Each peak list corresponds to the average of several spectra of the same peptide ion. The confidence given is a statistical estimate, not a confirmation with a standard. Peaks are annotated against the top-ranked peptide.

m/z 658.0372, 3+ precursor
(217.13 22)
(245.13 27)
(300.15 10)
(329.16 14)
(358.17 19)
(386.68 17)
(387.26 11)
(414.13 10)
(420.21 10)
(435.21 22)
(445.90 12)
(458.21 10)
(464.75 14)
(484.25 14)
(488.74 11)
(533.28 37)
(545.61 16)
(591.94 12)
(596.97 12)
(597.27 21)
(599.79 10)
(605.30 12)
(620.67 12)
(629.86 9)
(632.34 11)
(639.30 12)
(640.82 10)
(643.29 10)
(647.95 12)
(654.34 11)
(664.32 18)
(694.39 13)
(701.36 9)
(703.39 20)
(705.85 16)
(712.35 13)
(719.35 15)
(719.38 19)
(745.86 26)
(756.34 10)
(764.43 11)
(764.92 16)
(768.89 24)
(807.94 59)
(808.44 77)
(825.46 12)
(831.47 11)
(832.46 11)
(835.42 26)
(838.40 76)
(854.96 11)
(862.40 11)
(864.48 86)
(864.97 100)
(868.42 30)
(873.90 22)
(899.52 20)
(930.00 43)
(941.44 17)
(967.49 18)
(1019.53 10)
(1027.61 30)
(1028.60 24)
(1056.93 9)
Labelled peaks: 703.39 y7; 899.52 y9; 1027.61 y10; 764.43 y15++; 807.94 y16++; 864.48 y17++; 930.00 y18++; 245.13 b2; 217.13 a2; 300.15 ELG internal; 358.17 SAAQ internal; 808.44 y16++ iso1; 864.97 y17++ iso1; 1028.60 y10 iso1
Putative peptide: IMISAAQMVKPVSLELGGK
Match confidence: very likely, 90%
Chemical formula: C87H154N22O25S2
Monoisotopic mass: 1971.0897 Da
Intensity explained: 41%
Cleavages seen: 7 of 18

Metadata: Derived from Zea mays. Fragmentation technique: CID.